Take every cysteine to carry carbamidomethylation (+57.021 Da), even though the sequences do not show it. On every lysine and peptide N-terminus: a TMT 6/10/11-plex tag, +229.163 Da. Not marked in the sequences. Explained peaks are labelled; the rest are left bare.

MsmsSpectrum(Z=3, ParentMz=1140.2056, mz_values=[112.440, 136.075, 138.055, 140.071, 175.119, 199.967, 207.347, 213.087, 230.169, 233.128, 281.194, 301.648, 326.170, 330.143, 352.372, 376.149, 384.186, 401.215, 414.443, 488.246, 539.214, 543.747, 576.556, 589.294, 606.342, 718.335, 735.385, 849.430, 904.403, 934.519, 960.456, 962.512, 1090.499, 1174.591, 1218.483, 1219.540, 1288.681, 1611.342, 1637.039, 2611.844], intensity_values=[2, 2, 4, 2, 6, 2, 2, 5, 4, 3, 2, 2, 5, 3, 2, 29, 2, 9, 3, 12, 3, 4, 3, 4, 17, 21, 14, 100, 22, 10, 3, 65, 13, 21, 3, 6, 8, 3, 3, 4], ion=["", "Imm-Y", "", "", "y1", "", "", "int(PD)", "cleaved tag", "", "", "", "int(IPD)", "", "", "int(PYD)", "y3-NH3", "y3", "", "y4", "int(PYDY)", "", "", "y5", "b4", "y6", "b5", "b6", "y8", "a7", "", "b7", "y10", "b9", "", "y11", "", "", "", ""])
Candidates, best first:
1) FASAENIPDLPYDYSSSLESVADETSPER (90%)
Formula: C146[13C]4H225N34[15N]O56 | Monoisotopic mass: 3417.5939 Da | Precursor mass error: +0.3 ppm | Matched intensity: 86% | Cleavages seen: 13 of 28 | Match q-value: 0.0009 | From protein: Biotin--protein ligase (HLCS, P50747) | Protein's organism: Homo sapiens | Observed mass: 3417.595 Da | Residues the ladder does not order: F1-A4, P8-D9, L10-L18, S20-V21, A22-D23, P27-E28

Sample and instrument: The sample was obtained from Homo sapiens. Sample conditions: strain: hiPSC-derived retinal pigment epithelium (from IMR-90 fibroblast iPSCs); material: cells. Protease for the digest: trypsin. Analysis was carried out on Q Exactive. Fragment peaks have been charge-reduced to 1+ wherever their charge could be determined.